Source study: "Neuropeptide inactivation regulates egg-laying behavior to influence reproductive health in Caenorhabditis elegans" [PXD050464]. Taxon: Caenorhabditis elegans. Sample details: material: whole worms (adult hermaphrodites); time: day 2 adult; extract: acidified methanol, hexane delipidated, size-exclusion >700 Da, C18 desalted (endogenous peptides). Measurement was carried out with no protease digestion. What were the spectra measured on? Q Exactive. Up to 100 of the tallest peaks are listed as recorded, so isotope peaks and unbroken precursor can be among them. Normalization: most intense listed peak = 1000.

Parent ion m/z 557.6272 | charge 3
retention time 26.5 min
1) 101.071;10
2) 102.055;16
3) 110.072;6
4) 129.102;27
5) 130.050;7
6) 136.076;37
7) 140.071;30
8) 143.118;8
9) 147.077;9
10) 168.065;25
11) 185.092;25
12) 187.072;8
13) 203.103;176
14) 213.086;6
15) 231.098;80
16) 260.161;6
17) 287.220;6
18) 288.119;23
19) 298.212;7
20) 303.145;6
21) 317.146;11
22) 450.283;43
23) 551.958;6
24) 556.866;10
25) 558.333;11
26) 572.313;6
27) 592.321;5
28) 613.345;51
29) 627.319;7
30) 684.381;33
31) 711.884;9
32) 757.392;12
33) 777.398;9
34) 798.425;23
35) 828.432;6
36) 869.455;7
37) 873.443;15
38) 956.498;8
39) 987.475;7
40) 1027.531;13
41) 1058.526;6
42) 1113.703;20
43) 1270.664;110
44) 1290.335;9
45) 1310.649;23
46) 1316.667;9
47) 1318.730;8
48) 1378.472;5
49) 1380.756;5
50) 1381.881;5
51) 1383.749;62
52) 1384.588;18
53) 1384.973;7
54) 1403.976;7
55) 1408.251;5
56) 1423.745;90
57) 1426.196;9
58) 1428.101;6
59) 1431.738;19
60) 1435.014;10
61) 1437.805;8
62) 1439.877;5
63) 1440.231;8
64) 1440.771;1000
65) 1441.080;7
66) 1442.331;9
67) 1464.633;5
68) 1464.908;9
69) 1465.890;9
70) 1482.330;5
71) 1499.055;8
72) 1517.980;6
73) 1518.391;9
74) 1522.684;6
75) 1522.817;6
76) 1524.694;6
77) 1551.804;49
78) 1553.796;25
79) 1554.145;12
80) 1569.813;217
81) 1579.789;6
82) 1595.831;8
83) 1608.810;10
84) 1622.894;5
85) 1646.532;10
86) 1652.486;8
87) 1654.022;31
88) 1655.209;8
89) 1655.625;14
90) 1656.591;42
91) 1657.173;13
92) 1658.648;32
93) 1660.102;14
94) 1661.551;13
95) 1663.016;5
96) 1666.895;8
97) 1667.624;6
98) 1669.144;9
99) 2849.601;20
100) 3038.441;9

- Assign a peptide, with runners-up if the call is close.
  TEGLSRASANAYYRL-(amid)
Match confidence: 0.99

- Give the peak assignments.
  1440.771 is y13 | 1569.813 is y14 | 203.103 is a2 | 1270.664 is y11 | 1423.745 is y13-NH3 | 231.098 is b2 | 1383.749 is y12 | 613.345 is y4 | 1551.804 is y14-H2O | 450.283 is y3 | 136.076 is immonium Y | 684.381 is y5 | 288.119 is b3 | 798.425 is y6 | 102.055 is immonium E | 873.443 is b9 | 1027.531 is y9 | 711.884 is y13-H2O(2+) | 956.498 is y8 | 187.072 is int. EG | 869.455 is y7 | 213.086 is b2-H2O | 287.220 is y2 | 1058.526 is b11 | 592.321 is y10(2+)